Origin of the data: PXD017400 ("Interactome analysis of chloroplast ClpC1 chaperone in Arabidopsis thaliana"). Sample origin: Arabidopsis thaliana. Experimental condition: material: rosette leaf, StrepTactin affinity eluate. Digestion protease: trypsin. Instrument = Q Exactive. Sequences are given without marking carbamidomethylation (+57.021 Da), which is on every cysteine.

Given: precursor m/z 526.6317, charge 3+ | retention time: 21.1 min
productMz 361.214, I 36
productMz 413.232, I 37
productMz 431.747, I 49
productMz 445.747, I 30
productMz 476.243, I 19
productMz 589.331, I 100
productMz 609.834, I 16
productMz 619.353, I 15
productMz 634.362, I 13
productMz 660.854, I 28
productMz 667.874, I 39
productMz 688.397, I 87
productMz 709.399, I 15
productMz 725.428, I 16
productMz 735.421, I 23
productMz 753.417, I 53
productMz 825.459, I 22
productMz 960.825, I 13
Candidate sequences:
1. SRPPITTHVLDVSR - confident
Mods: none
Molecular formula: C68H116N22O21
Share of listed intensity explained: 80%
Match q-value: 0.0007
Neutral mass: 1576.873 Da
Residues the ladder does not order: S1-R2, P4-T7, V12-R14
Peak annotations: 361.214 (y3) | 413.232 (y7(2+)) | 445.747 (b8(2+)) | 476.243 (y4) | 589.331 (y5) | 619.353 (y11(2+)) | 634.362 (b6-H2O) | 667.874 (y12(2+)) | 688.397 (y6) | 725.428 (a7) | 735.421 (b7-H2O) | 753.417 (b7) | 825.459 (y7)